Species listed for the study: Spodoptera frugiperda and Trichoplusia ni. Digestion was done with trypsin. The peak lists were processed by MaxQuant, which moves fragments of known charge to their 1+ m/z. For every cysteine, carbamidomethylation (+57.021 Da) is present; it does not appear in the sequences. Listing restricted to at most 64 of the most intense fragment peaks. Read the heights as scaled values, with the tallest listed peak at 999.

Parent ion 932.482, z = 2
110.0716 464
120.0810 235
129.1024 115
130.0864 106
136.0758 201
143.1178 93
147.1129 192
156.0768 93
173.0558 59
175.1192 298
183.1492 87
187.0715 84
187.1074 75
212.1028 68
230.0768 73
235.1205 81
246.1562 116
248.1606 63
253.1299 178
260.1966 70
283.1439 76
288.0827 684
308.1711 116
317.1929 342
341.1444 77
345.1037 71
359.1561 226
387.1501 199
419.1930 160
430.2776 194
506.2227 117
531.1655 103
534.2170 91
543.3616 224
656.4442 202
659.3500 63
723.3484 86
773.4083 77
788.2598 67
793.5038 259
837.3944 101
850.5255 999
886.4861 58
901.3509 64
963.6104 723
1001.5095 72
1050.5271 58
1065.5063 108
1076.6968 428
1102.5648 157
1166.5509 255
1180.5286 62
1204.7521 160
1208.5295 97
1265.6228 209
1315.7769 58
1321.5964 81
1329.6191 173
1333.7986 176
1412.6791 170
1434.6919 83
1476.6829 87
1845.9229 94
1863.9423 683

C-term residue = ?
Arginine, R.

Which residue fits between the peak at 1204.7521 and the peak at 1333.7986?
A difference of 129.0465 is observed; it matches glutamate (E), residue mass 129.0426.

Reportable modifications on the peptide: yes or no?
Nope.

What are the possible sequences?
ADDNDEQLLGHLLIAAR (almost certain)

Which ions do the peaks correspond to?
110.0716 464 H immonium
120.0810 235 unassigned
129.1024 115 unassigned
130.0864 106 unassigned
136.0758 201 unassigned
143.1178 93 unassigned
147.1129 192 unassigned
156.0768 93 unassigned
173.0558 59 unassigned
175.1192 298 y1
183.1492 87 unassigned
187.0715 84 b2
187.1074 75 unassigned
212.1028 68 unassigned
230.0768 73 int(DN)
235.1205 81 unassigned
246.1562 116 y2
248.1606 63 unassigned
253.1299 178 unassigned
260.1966 70 unassigned
283.1439 76 unassigned
288.0827 684 unassigned
308.1711 116 int(LGH)
317.1929 342 y3
341.1444 77 unassigned
345.1037 71 int(DDN)
359.1561 226 unassigned
387.1501 199 unassigned
419.1930 160 unassigned
430.2776 194 y4
506.2227 117 unassigned
531.1655 103 b5
534.2170 91 unassigned
543.3616 224 y5
656.4442 202 y6
659.3500 63 unassigned
723.3484 86 unassigned
773.4083 77 unassigned
788.2598 67 unassigned
793.5038 259 y7
837.3944 101 unassigned
850.5255 999 y8
886.4861 58 unassigned
901.3509 64 b8
963.6104 723 y9
1001.5095 72 unassigned
1050.5271 58 unassigned
1065.5063 108 unassigned
1076.6968 428 y10
1102.5648 157 unassigned
1166.5509 255 unassigned
1180.5286 62 a11
1204.7521 160 y11
1208.5295 97 b11
1265.6228 209 unassigned
1315.7769 58 y12-18
1321.5964 81 b12
1329.6191 173 unassigned
1333.7986 176 y12
1412.6791 170 unassigned
1434.6919 83 b13
1476.6829 87 unassigned
1845.9229 94 unassigned
1863.9423 683 unassigned

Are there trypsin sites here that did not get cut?
Zero.